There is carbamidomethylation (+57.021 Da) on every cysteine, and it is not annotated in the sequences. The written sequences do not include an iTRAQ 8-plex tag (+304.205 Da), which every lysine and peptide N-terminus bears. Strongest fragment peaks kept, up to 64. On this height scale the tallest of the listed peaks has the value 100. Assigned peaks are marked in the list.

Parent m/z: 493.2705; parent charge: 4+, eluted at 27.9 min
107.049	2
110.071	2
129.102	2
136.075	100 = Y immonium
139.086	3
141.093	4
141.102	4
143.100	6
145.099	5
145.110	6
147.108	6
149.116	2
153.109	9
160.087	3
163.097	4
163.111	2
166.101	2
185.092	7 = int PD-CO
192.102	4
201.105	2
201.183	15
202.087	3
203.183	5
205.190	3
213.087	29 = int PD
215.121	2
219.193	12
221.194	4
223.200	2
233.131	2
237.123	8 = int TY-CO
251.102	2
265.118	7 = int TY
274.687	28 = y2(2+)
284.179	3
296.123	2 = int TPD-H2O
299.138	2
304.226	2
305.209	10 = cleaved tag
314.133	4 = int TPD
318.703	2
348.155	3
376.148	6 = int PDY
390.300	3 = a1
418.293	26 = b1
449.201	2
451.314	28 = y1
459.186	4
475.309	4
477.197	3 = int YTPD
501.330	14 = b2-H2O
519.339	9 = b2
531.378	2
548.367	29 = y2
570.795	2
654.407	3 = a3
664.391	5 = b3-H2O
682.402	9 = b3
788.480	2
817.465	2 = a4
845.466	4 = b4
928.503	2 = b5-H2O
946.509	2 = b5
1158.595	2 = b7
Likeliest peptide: LTYYTPDYTPK (99%)
PTMs: only the fixed ones; Theoretical neutral mass: 1969.0658 Da; Mass error: -6.5 ppm; Species: Microcystis aeruginosa; Stretches of unproven order: P6-D7, Y8-T9

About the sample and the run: Sample from Microcystis aeruginosa. Enzyme used for proteolysis: trypsin. Instrument: Q Exactive HF, HCD.